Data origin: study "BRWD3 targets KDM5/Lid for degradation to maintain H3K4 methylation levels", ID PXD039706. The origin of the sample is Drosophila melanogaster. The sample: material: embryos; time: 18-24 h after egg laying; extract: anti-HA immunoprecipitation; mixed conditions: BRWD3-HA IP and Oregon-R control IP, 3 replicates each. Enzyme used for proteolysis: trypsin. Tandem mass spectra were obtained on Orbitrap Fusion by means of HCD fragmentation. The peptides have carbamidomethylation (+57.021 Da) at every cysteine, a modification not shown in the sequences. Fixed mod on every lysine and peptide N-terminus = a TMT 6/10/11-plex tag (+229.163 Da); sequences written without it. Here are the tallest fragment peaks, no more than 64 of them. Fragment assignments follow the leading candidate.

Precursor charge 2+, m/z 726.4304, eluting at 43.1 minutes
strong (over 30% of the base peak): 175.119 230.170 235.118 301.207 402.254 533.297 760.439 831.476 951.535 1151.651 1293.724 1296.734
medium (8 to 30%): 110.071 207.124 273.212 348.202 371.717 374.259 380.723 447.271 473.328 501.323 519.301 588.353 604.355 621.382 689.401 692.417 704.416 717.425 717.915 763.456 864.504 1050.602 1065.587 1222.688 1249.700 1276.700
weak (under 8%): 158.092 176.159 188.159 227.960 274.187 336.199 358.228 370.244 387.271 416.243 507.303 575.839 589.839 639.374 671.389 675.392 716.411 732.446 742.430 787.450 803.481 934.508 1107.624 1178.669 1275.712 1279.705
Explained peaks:
- imm(H), 110.071
- y1-NH3, 158.092
- y1, 175.119
- PH-CO internal, 207.124
- whole tag, 230.170
- PH internal, 235.118
- a1, 273.212
- y2, 274.187
- b1, 301.207
- PHI internal, 348.202
- y3-NH3, 370.244
- a2, 374.259
- y3, 387.271
- b2, 402.254
- PHIV internal, 447.271
- a3, 473.328
- b3, 501.323
- y4-NH3, 507.303
- b9²⁺, 533.297
- b4, 588.353
- b10²⁺, 589.839
- y5-NH3, 604.355
- y5, 621.382
- b11²⁺, 639.374
- b5-H2O, 671.389
- y6-NH3, 675.392
- b5, 689.401
- y6, 692.417
- precursor-H2O²⁺, 717.425
- precursor-NH3²⁺, 717.915
- a6, 732.446
- b6-H2O, 742.430
- b6, 760.439
- y7, 763.456
- a7, 803.481
- b7, 831.476
- y8, 864.504
- y9-NH3, 934.508
- y9, 951.535
- y10, 1050.602
- b9, 1065.587
- y11, 1151.651
- b10, 1178.669
Sequence: ATVSTAAPHIVR (very strong, 99%)
Modified residues: only the fixed ones; Theoretical neutral mass: 1450.8459 Da; Precursor mass error: +0.2 ppm; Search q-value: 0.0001; Organism: Drosophila melanogaster; Precursor neutral mass: 1450.846 Da